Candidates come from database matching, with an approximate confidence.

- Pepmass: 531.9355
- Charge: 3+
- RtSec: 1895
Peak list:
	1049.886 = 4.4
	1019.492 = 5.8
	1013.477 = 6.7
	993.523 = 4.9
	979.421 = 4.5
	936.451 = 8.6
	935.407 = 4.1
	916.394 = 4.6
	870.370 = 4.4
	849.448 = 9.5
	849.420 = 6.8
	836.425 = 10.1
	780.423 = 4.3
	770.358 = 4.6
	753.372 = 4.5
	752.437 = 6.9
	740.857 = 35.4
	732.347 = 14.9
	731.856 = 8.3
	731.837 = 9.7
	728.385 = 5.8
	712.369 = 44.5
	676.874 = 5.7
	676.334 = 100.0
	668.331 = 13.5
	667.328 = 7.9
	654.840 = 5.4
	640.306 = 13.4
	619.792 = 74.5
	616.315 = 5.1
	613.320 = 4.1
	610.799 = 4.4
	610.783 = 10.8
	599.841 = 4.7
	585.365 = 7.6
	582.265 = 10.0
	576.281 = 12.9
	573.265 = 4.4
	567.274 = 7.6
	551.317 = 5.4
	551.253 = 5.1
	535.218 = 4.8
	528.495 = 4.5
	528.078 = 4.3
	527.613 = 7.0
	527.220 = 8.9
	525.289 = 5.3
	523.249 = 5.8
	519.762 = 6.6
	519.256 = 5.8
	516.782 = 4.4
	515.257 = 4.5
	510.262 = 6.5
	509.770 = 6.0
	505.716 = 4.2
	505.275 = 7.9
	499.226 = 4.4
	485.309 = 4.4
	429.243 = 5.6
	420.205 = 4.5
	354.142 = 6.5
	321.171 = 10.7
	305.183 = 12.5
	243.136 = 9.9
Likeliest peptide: LEISNTSHPFYTGK
Estimated confidence: confident
Could also be: none close
Modifications: none
Elemental formula: C72H108N18O23
Monoisotopic mass: 1592.7835 Da
Precursor mass error: +0.8 ppm
Explained intensity: 56%
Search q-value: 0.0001
Annotated peaks: b2 (243.136) | y3 (305.183) | y9++ (519.256) | y9++ M+1 (519.762) | y10-H2O++ (567.274) | y10++ (576.281) | y11-H2O++ (610.783) | y11++ (619.792) | y12-H2O++ (667.328) | y12++ (676.334) | y6 (712.369) | y13-H2O++ (731.856) | y13-NH3++ (732.347) | y13++ (740.857) | y7 (849.420) | y8 (936.451) | y9-H2O (1019.492)

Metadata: Digestion: trypsin. MS used: timsTOF Pro.